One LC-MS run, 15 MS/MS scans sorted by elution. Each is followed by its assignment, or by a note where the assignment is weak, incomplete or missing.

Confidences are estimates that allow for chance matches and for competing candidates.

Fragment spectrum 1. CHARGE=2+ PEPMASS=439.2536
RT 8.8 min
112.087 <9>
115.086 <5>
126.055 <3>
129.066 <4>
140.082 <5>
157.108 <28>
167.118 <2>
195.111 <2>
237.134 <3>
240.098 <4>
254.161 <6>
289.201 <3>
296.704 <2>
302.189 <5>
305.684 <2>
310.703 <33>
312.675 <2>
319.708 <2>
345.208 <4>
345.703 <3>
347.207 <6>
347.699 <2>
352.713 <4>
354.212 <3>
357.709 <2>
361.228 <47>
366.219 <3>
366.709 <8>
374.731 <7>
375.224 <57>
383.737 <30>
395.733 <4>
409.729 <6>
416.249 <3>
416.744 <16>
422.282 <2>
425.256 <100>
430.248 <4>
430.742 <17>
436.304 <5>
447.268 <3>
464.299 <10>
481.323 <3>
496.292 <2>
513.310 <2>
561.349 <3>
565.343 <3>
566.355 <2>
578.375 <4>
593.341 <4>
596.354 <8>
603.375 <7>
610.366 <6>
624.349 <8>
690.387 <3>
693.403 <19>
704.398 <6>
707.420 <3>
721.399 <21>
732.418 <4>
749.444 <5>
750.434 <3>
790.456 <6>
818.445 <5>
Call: not identified
Observed mass: 876.493 Da

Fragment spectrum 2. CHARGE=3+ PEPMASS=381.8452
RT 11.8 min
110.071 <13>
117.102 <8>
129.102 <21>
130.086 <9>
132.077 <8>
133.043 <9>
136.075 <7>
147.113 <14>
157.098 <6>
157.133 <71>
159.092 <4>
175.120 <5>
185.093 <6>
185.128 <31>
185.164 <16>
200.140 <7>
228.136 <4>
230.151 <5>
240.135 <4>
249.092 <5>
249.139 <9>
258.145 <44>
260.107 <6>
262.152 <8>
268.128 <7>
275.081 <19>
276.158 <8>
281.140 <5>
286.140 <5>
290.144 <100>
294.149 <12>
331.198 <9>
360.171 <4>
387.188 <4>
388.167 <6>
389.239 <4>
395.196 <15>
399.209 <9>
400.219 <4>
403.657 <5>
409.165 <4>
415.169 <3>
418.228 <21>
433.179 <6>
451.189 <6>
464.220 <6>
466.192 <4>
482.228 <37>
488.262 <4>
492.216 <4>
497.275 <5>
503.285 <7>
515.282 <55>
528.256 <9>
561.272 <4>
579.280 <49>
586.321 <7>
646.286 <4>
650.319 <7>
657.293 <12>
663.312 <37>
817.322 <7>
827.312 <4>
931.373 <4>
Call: LVNC[Carbamidomethyl]EEHSR 90%
Modifications: carbamidomethylation on C4
Precursor mass error: -0.1 ppm
Backbone bonds with an ion: 7 of 8
Observed mass: 1142.514 Da
Order not shown by the fragments: L1-V2
Labelled peaks:
mz,ion
110.071,imm. H
133.043,imm. C(cam)
175.120,y1+
185.164,a2+
262.152,y2+
399.209,y3+
409.165,y6++
433.179,b7-NH3++
466.192,y7++
528.256,y4+
657.293,y5+
817.322,y6+
931.373,y7+

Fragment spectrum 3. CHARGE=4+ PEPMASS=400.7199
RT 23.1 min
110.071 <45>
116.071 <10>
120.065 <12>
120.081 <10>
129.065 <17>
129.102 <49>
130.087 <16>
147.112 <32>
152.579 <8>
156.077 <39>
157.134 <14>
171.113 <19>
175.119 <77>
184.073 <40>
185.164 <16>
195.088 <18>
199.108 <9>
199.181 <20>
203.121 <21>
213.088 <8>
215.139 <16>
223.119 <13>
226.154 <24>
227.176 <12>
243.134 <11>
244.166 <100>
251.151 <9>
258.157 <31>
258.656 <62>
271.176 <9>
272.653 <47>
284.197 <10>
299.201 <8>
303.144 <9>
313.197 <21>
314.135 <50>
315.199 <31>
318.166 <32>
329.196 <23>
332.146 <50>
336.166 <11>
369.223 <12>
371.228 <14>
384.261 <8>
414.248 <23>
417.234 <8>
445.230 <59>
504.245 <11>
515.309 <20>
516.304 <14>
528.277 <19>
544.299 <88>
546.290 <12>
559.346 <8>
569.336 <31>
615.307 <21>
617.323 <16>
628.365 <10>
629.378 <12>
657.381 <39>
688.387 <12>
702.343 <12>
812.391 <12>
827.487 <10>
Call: HGHLVILGASS[Dehydrated]GSSAPK 35%; HGHLVILGASSGSS[Dehydrated]APK 20%; HGHLVILGASSGS[Dehydrated]SAPK 20%; HGHLVILGAS[Dehydrated]SGSSAPK 5%
Observed mass: 1598.850 Da
Labelled peaks (first sequence):
mz,ion
110.071,imm. H
129.065,internal-GA
129.102,y1-H2O+
130.087,y1-NH3+
147.112,y1+
171.113,internal-LG
195.088,b2+
199.181,internal-IL-CO
223.119,b4++
226.154,y2-H2O+
227.176,internal-IL
244.166,y2+
251.151,internal-HL
272.653,b5++
284.197,internal-ILG
314.135,b3-H2O+
315.199,y3+
329.196,b6++
332.146,b3+
414.248,b8++
417.234,a4+
445.230,b4+
516.304,a5+
528.277,y6-H2O+
544.299,b5+
546.290,y6+
615.307,y7+
657.381,b6+
702.343,y8+
812.391,y10-H2O+
827.487,b8+

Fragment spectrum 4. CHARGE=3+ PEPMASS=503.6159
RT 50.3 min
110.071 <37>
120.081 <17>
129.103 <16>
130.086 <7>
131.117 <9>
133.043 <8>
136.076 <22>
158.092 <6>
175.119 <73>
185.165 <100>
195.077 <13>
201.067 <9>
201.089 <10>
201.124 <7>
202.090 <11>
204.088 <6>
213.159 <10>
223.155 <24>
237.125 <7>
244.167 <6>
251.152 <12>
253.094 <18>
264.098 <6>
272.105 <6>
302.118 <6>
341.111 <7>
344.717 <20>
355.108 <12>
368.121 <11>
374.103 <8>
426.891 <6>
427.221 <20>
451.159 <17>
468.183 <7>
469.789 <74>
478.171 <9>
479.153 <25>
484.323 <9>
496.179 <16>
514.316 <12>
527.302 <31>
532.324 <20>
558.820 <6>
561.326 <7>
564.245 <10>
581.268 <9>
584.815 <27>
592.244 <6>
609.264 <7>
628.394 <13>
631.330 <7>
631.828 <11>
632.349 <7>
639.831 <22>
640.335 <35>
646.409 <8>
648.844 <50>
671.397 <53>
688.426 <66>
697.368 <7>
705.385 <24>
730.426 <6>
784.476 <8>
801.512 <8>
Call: VIQDDHIPFLRR 99%
Modifications: none
Precursor mass error: -0.0 ppm
Backbone bonds with an ion: 8 of 11
Observed mass: 1507.826 Da
Order not shown by the fragments: P8-R11
Labelled peaks:
mz,ion
110.071,imm. H
120.081,imm. F
158.092,y1-NH3+
175.119,y1+
185.165,a2+
213.159,b2+
223.155,internal-HI-CO
251.152,internal-HI
253.094,internal-DH
344.717,y5++
368.121,internal-DDH
469.789,y7++
496.179,internal-QDDH
514.316,internal-PFLR
527.302,y8++
584.815,y9++
639.831,y10-H2O++
640.335,y10-NH3++
648.844,y10++
671.397,y5-NH3+
688.426,y5+
705.385,y11++
784.476,y6-NH3+
801.512,y6+

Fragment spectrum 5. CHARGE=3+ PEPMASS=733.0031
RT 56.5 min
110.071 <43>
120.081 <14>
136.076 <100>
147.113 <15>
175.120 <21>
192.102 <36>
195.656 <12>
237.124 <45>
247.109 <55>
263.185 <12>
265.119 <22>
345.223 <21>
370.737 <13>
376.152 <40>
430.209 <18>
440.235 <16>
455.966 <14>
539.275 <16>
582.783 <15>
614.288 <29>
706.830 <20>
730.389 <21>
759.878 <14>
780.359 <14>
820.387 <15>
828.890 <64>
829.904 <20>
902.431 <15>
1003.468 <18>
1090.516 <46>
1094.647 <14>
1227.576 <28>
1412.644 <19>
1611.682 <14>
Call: YTEFPFGQHSSGEAAQDAVR 99%
Modifications: none
Precursor mass error: +0.1 ppm
Backbone bonds with an ion: 12 of 19
Observed mass: 2195.987 Da
Order not shown by the fragments: Y1-T2, G7-Q8, S11-G12, A14-D17, A18-V19
Labelled peaks:
mz,ion
110.071,imm. H
120.081,imm. F
136.076,imm. Y
175.120,y1+
237.124,a2+
247.109,b2-H2O+
265.119,b2+
345.223,y3+
376.152,b3-H2O+
430.209,y8++
614.288,y12++
706.830,y14++
730.389,y7+
780.359,y15++
820.387,y16-NH3++
828.890,y16++
902.431,y17++
1003.468,y10+
1090.516,y11+
1227.576,y12+
1412.644,y14+

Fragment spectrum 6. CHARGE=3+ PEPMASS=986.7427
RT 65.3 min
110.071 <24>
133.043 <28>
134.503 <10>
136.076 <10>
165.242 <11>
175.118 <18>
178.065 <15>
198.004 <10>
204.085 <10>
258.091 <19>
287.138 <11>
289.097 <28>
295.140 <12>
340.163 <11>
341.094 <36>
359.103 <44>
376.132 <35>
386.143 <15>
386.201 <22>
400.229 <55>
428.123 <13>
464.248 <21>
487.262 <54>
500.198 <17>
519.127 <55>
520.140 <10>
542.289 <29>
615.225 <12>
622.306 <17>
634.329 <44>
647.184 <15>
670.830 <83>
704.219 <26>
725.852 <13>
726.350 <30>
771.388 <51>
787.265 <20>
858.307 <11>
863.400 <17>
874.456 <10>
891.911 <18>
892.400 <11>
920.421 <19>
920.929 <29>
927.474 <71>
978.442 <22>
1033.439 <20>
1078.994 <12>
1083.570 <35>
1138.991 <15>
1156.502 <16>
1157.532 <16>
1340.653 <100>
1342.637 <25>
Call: C[Carbamidomethyl]SQ[Ammonia-loss]C[Carbamidomethyl]QGTAQDGGPC[Carbamidomethyl]QPC[Carbamidomethyl]GVGVHFSPGAR 70%
Observed mass: 2957.206 Da
Labelled peaks:
mz,ion
110.071,imm. H
133.043,a1+
175.118,y1+
258.091,internal-PC[Carbamidomethyl]
289.097,internal-C[Carbamidomethyl]Q
341.094,b3-H2O+
359.103,b3+
386.201,y7++
400.229,y4+
464.248,y9++
487.262,y5+
519.127,b4+
542.289,y11++
622.306,y12++
634.329,y6+
647.184,b5+
670.830,y13++
704.219,b6+
725.852,y14-H2O++
726.350,y14-NH3++
771.388,y7+
863.400,y16++
891.911,y17++
920.421,y18++
920.929,y18++ iso1
927.474,y9+
1033.439,y20-NH3++
1083.570,y11+
1156.502,y23++
1340.653,y13+

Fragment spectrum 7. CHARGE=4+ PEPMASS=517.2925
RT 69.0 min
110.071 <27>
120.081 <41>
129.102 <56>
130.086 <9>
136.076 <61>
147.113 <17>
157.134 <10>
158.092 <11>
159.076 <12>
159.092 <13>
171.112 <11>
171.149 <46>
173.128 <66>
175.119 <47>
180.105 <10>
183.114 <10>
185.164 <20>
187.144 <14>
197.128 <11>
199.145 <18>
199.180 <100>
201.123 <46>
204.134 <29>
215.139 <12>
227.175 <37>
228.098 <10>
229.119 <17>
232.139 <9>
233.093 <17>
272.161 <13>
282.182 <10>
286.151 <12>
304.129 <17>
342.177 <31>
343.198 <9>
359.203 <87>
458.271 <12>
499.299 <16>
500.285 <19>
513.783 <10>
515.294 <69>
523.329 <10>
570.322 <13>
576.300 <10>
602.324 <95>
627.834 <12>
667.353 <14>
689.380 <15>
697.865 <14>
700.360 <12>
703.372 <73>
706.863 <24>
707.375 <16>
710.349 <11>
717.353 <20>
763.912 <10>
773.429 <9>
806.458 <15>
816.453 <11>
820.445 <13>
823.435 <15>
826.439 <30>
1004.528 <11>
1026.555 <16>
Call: VVTVAALGTN[Deamidated]ISIHKDEIGK 90%
Modifications: deamidation on N10
Precursor mass error: -0.5 ppm
Backbone bonds with an ion: 9 of 19
Observed mass: 2065.141 Da
Order not shown by the fragments: T3-L7, G8-T9, S12-I13, K15-I18
Labelled peaks:
mz,ion
110.071,imm. H
129.102,y1-H2O+
130.086,y1-NH3+
147.113,y1+
171.149,a2+
199.145,b2+
204.134,y2+
282.182,b3-H2O+
513.783,y9++
523.329,b6-H2O+
570.322,y10++
627.834,y11++
689.380,y6+
697.865,y13-H2O++
706.863,y13++
826.439,y7+
1026.555,y9+

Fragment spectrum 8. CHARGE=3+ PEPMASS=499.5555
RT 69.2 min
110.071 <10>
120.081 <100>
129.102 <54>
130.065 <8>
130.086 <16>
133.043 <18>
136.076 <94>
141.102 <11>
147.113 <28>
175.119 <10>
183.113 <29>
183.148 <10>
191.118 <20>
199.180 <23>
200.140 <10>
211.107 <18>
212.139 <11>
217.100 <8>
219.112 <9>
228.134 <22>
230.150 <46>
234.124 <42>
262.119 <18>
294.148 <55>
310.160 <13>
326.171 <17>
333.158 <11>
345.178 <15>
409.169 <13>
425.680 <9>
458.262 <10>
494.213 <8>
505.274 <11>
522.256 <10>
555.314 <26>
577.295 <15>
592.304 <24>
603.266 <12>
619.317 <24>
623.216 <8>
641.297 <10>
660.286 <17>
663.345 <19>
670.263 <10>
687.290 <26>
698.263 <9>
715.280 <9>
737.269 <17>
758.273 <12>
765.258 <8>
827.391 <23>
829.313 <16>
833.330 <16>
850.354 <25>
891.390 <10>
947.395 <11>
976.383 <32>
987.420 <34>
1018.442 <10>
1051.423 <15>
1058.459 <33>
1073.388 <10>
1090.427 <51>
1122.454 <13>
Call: no peptide assigned
Observed mass: 1495.645 Da

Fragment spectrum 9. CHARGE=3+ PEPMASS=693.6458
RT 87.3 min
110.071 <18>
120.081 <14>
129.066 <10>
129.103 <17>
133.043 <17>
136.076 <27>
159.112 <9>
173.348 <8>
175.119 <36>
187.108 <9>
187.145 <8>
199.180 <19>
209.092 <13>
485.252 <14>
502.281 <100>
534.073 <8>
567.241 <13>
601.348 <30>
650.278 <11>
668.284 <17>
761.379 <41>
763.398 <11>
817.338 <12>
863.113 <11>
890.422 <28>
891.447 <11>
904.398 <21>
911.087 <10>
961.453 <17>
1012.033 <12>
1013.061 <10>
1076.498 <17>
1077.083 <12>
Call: EPGSN[Deamidated]VTMSVDAEC[Carbamidomethyl]VPMVR 90%
Modifications: deamidation on N5 and carbamidomethylation on C14
Precursor mass error: +1.8 ppm
Backbone bonds with an ion: 7 of 18
Observed mass: 2077.916 Da
Order not shown by the fragments: E1-M8, S9-D11, P16-V18
Labelled peaks:
mz,ion
133.043,imm. C(cam)
159.112,internal-SV-CO
175.119,y1+
187.108,internal-SV
209.092,b2-H2O+
485.252,y4-NH3+
502.281,y4+
567.241,b6-H2O+
601.348,y5+
668.284,b7-H2O+
761.379,y6+
817.338,b8+
890.422,y7+
961.453,y8+

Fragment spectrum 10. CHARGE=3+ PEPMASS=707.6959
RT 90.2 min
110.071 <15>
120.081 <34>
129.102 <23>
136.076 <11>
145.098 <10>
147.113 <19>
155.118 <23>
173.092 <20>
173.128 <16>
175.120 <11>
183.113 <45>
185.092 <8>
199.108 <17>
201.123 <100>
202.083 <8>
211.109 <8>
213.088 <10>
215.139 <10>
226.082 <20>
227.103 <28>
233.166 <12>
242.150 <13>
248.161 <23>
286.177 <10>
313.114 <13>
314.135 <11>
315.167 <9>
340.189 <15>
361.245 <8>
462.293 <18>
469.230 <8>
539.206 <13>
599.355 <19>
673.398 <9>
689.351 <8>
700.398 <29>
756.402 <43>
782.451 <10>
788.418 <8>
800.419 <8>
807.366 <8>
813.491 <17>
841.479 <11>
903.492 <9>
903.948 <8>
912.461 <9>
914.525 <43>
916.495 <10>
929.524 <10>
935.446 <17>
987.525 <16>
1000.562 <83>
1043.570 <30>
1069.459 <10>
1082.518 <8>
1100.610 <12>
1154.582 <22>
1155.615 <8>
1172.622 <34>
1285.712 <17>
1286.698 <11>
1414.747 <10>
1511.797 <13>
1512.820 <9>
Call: D[Dehydrated]IPTNSPELEETLTHTITK 60%; DIPT[Dehydrated]NSPELEETLTHTITK 15%; DIPTNS[Dehydrated]PELEETLTHTITK 10%
Observed mass: 2120.066 Da
Labelled peaks (first sequence):
mz,ion
110.071,imm. H
129.102,y1-H2O+
147.113,y1+
183.113,a2+
211.109,b2+
248.161,y2+
314.135,internal-SPE
340.189,internal-PEL
361.245,y3+
462.293,y4+
469.230,internal-PELE
599.355,y5+
700.398,y6+
756.402,y13++
813.491,y7+
914.525,y8+
1043.570,y9+
1172.622,y10+
1285.712,y11+
1414.747,y12+
1511.797,y13+

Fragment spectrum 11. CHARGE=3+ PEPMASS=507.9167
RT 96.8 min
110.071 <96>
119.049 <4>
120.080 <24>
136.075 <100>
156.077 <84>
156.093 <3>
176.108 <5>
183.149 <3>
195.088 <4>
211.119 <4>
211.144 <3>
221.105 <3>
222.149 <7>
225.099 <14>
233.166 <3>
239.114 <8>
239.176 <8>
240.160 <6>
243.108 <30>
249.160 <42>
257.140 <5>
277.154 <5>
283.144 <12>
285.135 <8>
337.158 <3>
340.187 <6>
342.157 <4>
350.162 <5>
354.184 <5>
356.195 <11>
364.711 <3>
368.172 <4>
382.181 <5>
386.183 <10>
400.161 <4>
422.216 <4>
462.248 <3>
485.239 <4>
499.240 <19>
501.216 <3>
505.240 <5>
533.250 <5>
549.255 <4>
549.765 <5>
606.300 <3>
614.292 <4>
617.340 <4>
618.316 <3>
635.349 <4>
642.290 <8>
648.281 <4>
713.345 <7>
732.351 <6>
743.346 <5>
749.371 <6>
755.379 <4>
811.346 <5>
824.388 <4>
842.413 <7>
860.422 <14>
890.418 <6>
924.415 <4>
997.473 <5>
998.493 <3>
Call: LYFTHFDLELSH 99%
Modifications: none
Precursor mass error: -1.1 ppm
Backbone bonds with an ion: 10 of 11
Observed mass: 1520.728 Da
Order not shown by the fragments: L1-Y2
Labelled peaks:
mz,ion
110.071,imm. H
120.080,imm. F
136.075,imm. Y
156.077,y1+
211.119,internal-TH-CO
221.105,internal-TH-H2O
225.099,y2-H2O+
239.114,internal-TH
243.108,y2+
249.160,a2+
257.140,internal-HF-CO
277.154,b2+
285.135,internal-HF
356.195,y3+
368.172,internal-FTH-H2O
386.183,internal-FTH
400.161,internal-HFD
485.239,y4+
499.240,y8++
533.250,internal-FTHF
549.765,y9++
614.292,y10-H2O++
713.345,y6+
842.413,y7-H2O+
860.422,y7+
924.415,b7+
997.473,y8+

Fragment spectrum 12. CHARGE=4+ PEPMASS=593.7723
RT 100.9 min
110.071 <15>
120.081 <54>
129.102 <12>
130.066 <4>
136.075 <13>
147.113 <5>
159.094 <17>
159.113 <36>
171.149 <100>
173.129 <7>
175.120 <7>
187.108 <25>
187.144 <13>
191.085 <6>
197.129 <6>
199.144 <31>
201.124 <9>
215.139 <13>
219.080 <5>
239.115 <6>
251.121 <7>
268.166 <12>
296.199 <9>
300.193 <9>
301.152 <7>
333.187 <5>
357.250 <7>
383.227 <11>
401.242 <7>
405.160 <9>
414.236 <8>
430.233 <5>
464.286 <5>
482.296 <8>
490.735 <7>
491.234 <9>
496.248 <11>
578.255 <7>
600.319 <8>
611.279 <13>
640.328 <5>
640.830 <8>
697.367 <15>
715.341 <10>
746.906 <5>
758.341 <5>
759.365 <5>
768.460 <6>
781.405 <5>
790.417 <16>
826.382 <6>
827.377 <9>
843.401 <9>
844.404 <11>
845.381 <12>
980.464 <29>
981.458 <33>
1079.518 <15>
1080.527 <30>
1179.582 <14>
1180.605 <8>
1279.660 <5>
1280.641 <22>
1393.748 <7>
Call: M[Oxidation]AWPEDHVFISTPSFN[Deamidated]YTGR 90%
Modifications: oxidation on M1 and deamidation on N16
Precursor mass error: +0.9 ppm
Backbone bonds with an ion: 8 of 19
Observed mass: 2371.060 Da
Order not shown by the fragments: M1-A2, P4-P13, T18-G19
Labelled peaks:
mz,ion
110.071,imm. H
120.081,imm. F
136.075,imm. Y
159.094,imm. W
175.120,y1+
191.085,a2+
219.080,b2+
333.187,y3+
405.160,b3+
496.248,y4+
578.255,internal-PEDHV
611.279,y5+
758.341,y6+
827.377,y7-H2O+
845.381,y7+

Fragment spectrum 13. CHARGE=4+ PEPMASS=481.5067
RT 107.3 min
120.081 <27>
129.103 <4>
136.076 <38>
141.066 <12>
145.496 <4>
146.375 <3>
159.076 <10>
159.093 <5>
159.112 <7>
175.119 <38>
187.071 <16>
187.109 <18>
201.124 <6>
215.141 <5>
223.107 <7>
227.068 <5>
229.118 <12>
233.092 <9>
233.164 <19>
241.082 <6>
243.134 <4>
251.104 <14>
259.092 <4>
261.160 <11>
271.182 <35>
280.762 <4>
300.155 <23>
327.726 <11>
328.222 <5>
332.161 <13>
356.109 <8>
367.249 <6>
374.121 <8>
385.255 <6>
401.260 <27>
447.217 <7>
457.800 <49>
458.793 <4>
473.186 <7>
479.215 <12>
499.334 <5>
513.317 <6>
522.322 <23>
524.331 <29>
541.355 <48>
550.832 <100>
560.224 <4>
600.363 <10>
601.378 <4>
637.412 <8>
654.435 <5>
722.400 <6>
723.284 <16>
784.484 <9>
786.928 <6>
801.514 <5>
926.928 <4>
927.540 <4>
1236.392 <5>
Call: YSVEEDVGELFIPIRR at M+1 99%
Modifications: none
Backbone bonds with an ion: 11 of 15
Observed mass: 1921.998 Da (M+1 peak)
Order not shown by the fragments: Y1-S2, E5-D6, P13-R15
Labelled peaks:
mz,ion
120.081,imm. F
136.076,imm. Y
159.076,internal-GE-CO
159.112,internal-SV-CO
175.119,y1+
187.071,internal-GE
187.109,internal-SV
201.124,internal-VE-CO
215.141,internal-EL-CO
223.107,a2+
229.118,internal-VE
233.092,b2-H2O+
233.164,internal-LF-CO
241.082,internal-EE-H2O
243.134,internal-EL
251.104,b2+
259.092,internal-EE
261.160,internal-LF
271.182,y4++
300.155,internal-GEL
327.726,y5++
332.161,b3-H2O+
356.109,internal-EED-H2O
374.121,internal-EED
401.260,y6++
457.800,y7++
473.186,internal-VEED
479.215,b4+
513.317,y8-H2O++
522.322,y8++
524.331,y4-NH3+
541.355,y4+
550.832,y9++
600.363,y10++
637.412,y5-NH3+
654.435,y5+
722.400,y12++
723.284,b6+
784.484,y6-NH3+
786.928,y13++
801.514,y6+

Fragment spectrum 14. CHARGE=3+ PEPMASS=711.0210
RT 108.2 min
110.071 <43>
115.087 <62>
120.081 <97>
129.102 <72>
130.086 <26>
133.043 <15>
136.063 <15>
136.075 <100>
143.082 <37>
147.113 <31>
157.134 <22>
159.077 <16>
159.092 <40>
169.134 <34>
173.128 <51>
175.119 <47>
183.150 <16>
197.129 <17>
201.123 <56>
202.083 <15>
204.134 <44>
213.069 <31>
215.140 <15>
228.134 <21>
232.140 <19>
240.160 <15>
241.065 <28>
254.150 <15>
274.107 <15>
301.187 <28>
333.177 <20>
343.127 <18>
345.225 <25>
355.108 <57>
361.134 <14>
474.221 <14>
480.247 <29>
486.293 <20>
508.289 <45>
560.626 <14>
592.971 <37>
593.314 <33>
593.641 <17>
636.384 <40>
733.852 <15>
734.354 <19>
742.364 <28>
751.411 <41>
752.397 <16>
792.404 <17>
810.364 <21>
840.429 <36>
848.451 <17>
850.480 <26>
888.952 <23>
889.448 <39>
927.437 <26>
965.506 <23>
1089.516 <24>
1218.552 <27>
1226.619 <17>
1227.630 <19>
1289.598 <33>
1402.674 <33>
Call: AALSN[Deamidated]ASLLAEAC[Carbamidomethyl]HQIFEGK 90%
Modifications: deamidation on N5 and carbamidomethylation on C13
Precursor mass error: -0.2 ppm
Backbone bonds with an ion: 9 of 19
Observed mass: 2130.041 Da
Order not shown by the fragments: L3-L8, A12-I16
Labelled peaks:
mz,ion
110.071,imm. H
115.087,a2+
120.081,imm. F
129.102,y1-H2O+
130.086,y1-NH3+
133.043,imm. C(cam)
143.082,b2+
147.113,y1+
204.134,y2+
333.177,y3+
361.134,internal-SN[Deamidated]AS
480.247,y4+
840.429,y7-H2O+
1089.516,y9+
1218.552,y10+
1289.598,y11+
1402.674,y12+

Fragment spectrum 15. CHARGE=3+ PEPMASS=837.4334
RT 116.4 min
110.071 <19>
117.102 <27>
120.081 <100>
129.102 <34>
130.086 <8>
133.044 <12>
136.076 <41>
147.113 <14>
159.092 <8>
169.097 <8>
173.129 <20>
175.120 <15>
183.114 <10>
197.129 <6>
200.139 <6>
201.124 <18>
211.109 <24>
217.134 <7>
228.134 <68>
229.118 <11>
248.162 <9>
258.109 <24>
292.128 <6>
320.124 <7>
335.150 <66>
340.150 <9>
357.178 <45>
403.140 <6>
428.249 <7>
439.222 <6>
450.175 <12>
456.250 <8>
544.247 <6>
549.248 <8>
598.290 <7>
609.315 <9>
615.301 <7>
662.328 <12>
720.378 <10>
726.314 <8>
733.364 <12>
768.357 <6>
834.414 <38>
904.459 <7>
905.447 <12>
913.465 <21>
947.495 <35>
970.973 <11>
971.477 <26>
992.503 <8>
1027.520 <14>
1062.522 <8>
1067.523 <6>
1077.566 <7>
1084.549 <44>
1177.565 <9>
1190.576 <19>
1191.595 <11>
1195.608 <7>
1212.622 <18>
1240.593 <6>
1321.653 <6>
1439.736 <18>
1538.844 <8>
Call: VQEVLN[Deamidated]GTEVNLQHLTALVDC[Carbamidomethyl]R at M+1 90%
Modifications: deamidation on N6 and carbamidomethylation on C21
Backbone bonds with an ion: 17 of 21
Observed mass: 2509.278 Da (M+1 peak)
Order not shown by the fragments: V1-Q2, G7-E9, N11-L12
Labelled peaks:
mz,ion
110.071,imm. H
133.044,imm. C(cam)
175.120,y1+
200.139,a2+
201.124,internal-EV-CO
211.109,b2-NH3+
228.134,b2+
229.118,internal-EV
258.109,internal-QE
335.150,y2+
340.150,b3-NH3+
357.178,b3+
428.249,a4+
439.222,b4-NH3+
450.175,y3+
456.250,b4+
549.248,y4+
598.290,y10-NH3++
662.328,y5+
720.378,y12++
733.364,y6+
834.414,y7+
904.459,y16-H2O++
913.465,y16++
947.495,y8+
970.973,y17++
971.477,b9+
1027.520,y18++
1067.523,y9-NH3+
1084.549,y9+
1195.608,y10-NH3+
1212.622,y10+
1439.736,y12+

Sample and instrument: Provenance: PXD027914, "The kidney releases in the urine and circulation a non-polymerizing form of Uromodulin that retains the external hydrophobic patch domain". Sample origin: Homo sapiens. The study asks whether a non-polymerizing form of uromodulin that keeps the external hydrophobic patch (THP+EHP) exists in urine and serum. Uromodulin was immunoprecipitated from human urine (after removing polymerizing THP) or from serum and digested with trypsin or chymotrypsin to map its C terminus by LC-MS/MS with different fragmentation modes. Sample conditions: material: urine; method: Orbitrap Exploris 480, FAIMS 3 compensation voltages, 180 min gradient. Cleaved with trypsin. Fragmentation was done with HCD.